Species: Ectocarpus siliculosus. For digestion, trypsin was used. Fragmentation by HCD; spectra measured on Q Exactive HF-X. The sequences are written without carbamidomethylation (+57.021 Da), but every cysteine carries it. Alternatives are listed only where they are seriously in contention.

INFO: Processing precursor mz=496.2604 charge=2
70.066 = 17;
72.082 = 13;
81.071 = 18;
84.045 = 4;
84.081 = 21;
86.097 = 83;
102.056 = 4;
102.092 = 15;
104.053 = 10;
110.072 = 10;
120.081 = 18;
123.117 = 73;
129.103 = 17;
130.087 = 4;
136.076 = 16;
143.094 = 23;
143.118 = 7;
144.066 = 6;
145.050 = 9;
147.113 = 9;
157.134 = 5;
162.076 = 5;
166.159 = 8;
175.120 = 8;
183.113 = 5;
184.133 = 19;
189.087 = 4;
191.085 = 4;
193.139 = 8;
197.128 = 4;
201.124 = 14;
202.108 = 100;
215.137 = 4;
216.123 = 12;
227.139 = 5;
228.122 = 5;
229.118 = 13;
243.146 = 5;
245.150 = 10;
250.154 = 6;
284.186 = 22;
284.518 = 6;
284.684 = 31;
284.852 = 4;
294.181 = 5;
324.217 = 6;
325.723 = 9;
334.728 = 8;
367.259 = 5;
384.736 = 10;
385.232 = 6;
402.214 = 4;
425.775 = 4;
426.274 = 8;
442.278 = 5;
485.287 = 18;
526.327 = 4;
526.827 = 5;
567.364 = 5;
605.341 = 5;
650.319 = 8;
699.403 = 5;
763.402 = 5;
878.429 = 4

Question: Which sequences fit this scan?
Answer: {"IDIGM[+15.9949]LADK": "confident, 99%"}

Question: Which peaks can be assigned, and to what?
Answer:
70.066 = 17 unknown;
72.082 = 13 unknown;
81.071 = 18 unknown;
84.045 = 4 unknown;
84.081 = 21 imm. K-NH3;
86.097 = 83 imm. L/I;
102.056 = 4 unknown;
102.092 = 15 unknown;
104.053 = 10 imm. M;
110.072 = 10 unknown;
120.081 = 18 unknown;
123.117 = 73 unknown;
129.103 = 17 y1-H2O;
130.087 = 4 y1-NH3;
136.076 = 16 unknown;
143.094 = 23 unknown;
143.118 = 7 unknown;
144.066 = 6 unknown;
145.050 = 9 unknown;
147.113 = 9 y1;
157.134 = 5 unknown;
162.076 = 5 unknown;
166.159 = 8 unknown;
175.120 = 8 unknown;
183.113 = 5 unknown;
184.133 = 19 unknown;
189.087 = 4 unknown;
191.085 = 4 unknown;
193.139 = 8 unknown;
197.128 = 4 unknown;
201.124 = 14 a2;
202.108 = 100 unknown;
215.137 = 4 unknown;
216.123 = 12 unknown;
227.139 = 5 unknown;
228.122 = 5 unknown;
229.118 = 13 b2;
243.146 = 5 unknown;
245.150 = 10 unknown;
250.154 = 6 unknown;
284.186 = 22 unknown;
284.518 = 6 unknown;
284.684 = 31 unknown;
284.852 = 4 unknown;
294.181 = 5 unknown;
324.217 = 6 unknown;
325.723 = 9 unknown;
334.728 = 8 unknown;
367.259 = 5 unknown;
384.736 = 10 unknown;
385.232 = 6 unknown;
402.214 = 4 unknown;
425.775 = 4 unknown;
426.274 = 8 unknown;
442.278 = 5 unknown;
485.287 = 18 unknown;
526.327 = 4 unknown;
526.827 = 5 unknown;
567.364 = 5 unknown;
605.341 = 5 unknown;
650.319 = 8 y6;
699.403 = 5 y7-CH4SO;
763.402 = 5 y7;
878.429 = 4 y8

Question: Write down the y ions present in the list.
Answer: y1, y6, y7 and y8.